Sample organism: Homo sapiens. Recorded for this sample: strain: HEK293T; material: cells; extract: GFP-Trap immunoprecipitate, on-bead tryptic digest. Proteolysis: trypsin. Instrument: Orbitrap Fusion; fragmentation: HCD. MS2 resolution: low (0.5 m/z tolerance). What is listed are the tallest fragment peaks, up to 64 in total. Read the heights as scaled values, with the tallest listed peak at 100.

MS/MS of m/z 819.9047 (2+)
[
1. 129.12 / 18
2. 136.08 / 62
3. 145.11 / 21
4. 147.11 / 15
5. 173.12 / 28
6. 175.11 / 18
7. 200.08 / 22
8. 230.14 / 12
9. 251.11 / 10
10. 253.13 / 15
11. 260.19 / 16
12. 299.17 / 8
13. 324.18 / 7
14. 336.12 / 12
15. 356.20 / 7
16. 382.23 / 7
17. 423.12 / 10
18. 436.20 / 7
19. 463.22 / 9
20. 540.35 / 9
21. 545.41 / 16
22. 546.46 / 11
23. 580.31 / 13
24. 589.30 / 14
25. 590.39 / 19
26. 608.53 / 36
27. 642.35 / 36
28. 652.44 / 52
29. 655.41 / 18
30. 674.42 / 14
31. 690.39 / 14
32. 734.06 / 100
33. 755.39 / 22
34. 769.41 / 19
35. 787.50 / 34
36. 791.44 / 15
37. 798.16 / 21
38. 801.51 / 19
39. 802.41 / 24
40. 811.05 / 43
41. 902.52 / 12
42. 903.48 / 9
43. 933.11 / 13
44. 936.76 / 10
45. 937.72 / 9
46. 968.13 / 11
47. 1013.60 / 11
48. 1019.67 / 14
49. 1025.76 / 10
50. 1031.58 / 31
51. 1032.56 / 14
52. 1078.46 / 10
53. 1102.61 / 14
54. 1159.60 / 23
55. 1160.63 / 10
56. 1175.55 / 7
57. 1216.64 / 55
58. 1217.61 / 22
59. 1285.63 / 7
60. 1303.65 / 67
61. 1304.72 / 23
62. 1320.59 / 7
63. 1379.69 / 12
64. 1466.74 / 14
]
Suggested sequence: TAYSGGAEDLERELK (prob. 99%)
Calculated mass: 1637.7897 Da
Share of listed intensity explained: 64%
Bonds covered: 12 of 14
From protein: RNA-binding motif protein, X-linked 2 (RBMX2, Q9Y388)
Stretches of unproven order: T1-A2, R12-E13
Assigned peaks:
- y1-H2O+, 129.12
- Imm-Y, 136.08
- a2+, 145.11
- y1+, 147.11
- b2+, 173.12
- y2+, 260.19
- b3+, 336.12
- b4+, 423.12
- b5-NH3+, 463.22
- y4+, 545.41
- y10++ or a7+, 580.31
- y12++, 652.44
- y5+, 674.42
- b13++, 690.39
- y13++, 734.06
- y14++ or y6-H2O+, 769.41
- y6+, 787.50
- precursor-H2O++, 811.05
- y7+, 902.52
- y8-H2O+, 1013.60
- y8+, 1031.58
- y8+ iso1, 1032.56
- y9+, 1102.61
- y10+, 1159.60
- y10+ iso1, 1160.63
- y11+, 1216.64
- y11+ iso1, 1217.61
- y12-H2O+, 1285.63
- y12+, 1303.65
- y12+ iso1, 1304.72
- b13+, 1379.69
- y13+, 1466.74